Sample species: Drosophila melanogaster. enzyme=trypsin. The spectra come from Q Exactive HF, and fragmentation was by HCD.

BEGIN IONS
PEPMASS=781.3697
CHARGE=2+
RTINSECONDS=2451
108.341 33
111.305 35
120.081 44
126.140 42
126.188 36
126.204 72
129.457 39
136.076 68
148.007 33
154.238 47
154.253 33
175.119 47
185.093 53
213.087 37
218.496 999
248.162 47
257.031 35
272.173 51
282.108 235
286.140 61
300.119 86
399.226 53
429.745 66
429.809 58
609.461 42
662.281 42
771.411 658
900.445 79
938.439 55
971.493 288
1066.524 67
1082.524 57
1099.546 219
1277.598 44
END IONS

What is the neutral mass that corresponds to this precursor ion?
Neutral mass: 1560.725 Da; formula: (m/z − 1.00728) × 2.

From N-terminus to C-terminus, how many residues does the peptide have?
Number of residues: 14.

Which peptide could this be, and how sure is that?
DPSYQAEPGNTINR (confidence 99%)

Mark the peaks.
136.076 = immonium Y; 175.119 = y1; 185.093 = a2; 213.087 = b2; 282.108 = b3-H2O; 300.119 = b3; 662.281 = b6; 771.411 = y7; 900.445 = y8; 971.493 = y9; 1082.524 = y10-NH3; 1099.546 = y10